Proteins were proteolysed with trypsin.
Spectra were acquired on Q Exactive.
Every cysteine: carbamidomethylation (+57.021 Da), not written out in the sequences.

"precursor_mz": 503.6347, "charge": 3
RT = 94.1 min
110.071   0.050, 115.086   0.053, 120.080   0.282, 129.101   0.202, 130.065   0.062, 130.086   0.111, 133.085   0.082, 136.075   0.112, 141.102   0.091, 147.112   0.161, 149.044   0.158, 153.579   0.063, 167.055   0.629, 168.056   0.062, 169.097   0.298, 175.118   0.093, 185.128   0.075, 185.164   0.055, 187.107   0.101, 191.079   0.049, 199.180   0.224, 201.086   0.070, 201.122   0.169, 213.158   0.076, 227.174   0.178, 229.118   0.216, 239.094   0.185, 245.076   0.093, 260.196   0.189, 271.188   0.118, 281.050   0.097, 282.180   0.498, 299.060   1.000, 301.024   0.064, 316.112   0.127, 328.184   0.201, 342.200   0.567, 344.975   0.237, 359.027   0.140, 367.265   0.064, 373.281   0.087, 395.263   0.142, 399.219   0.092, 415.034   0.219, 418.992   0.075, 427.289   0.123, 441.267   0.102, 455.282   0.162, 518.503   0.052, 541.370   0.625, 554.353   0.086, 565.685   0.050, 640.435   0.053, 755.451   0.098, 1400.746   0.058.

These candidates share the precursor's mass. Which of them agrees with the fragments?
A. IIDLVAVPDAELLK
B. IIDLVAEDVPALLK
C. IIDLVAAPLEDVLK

Candidate B. Matched b and y ion counts: 7 for A, 10 for B and 6 for C.

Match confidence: almost certain, 99%
Peak identities: 147.11 -> y(1), 260.20 -> y(2), 373.28 -> y(3), 541.37 -> y(5), 271.19 -> y(5) 2+, 640.44 -> y(6), 227.17 -> b(2), 342.20 -> b(3), 455.28 -> b(4), 554.35 -> b(5), 129.10 -> y(1)-H2O, 130.09 -> y(1)-NH3, 427.29 -> y(4)-NH3, 199.18 -> a(2), 282.18 -> int. PAL, 316.11 -> int. AED, 328.18 -> int. DLV, 395.26 -> int. PALL, 399.22 -> int. DLVA, 441.27 -> int. IDLV